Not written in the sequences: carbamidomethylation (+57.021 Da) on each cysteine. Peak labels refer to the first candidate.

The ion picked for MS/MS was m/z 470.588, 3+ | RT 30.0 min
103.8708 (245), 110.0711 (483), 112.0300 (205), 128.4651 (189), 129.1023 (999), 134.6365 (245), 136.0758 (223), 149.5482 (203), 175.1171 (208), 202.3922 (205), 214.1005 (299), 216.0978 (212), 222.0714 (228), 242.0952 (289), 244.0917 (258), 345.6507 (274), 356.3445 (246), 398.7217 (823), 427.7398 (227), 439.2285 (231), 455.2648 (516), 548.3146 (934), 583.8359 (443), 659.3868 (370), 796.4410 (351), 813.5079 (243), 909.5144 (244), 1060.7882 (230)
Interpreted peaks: 175.1171 -> y1; 659.3868 -> y5; 796.4410 -> y6; 398.7217 -> y6^2+; 909.5144 -> y7; 455.2648 -> y7^2+; 548.3146 -> y9^2+; 583.8359 -> y10^2+; 244.0917 -> b2; 216.0978 -> a2; 110.0711 -> imm. H
First choice: NEASVLHNLKER
Estimated confidence: almost certain
PTMs: none | Monoisotopic mass: 1408.7423 Da | Share of listed intensity explained: 50% | Bonds covered: 6 of 11 | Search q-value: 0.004 | Protein: Myosin-9 (MYH9, P35579) | Residues: 93-104 | Organism: Homo sapiens | Neutral mass: 1408.742 Da | Cleavage: one end was not made by the enzyme | Order not fixed by the main ion series: N1-E2, S4-V5, N8-E11

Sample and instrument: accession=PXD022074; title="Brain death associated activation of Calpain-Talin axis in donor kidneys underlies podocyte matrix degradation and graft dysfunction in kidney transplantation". Sample source (organism): Homo sapiens. Conditions of this sample: run type: fraction series; material: kidney cortex biopsy, pooled; fraction: gel slice 05. Protease for the digest: trypsin. Data acquired on Q Exactive HF.